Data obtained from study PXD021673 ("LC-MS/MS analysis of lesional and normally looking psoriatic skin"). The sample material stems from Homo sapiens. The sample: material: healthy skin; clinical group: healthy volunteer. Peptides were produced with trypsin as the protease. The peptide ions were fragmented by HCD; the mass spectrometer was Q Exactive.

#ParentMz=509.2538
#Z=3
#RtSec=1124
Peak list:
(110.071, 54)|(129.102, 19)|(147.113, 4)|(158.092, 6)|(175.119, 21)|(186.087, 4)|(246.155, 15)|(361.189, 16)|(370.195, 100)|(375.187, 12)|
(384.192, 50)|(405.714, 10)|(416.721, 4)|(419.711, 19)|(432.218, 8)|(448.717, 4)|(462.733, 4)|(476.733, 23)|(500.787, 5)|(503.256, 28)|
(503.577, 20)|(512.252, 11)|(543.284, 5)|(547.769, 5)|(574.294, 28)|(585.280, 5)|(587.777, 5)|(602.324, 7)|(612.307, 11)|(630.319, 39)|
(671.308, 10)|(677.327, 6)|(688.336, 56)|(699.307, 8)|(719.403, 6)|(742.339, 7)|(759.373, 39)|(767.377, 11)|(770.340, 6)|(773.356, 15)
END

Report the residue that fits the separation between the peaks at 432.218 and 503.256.
gap=71.038; residue=alanine (A); residue mass=71.037

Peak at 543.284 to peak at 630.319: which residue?
Between the peaks lies a gap of 87.035, matching serine (S), for which the residue mass is 87.032.

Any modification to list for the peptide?
No modification to report.

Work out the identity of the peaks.
110.071,Imm-H
158.092,y1-NH3
175.119,y1
186.087,AN internal
375.187,b7-H2O^2+
384.192,b7^2+
419.711,b8^2+
432.218,y3
448.717,y8^2+
476.733,b9^2+
503.256,y4
503.577,precursor-NH3^3+
512.252,b10^2+
543.284,b5
547.769,b11^2+
574.294,y5
585.280,y11^2+
602.324,a6
612.307,b6-H2O
630.319,b6
671.308,y6-NH3
688.336,y6
742.339,y7-NH3
759.373,y7
767.377,b7

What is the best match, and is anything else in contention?
- AERVSSHANAAQER	very strong, 99%

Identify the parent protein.
Caveolae-associated protein 3 (CAVIN3, Q969G5), residues 85 to 98.

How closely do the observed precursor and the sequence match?
A theoretical m/z of 509.2537 puts the error at +0.2 ppm.

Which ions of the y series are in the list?
y1, y3, y4, y5, y6, y7, y8 and y11.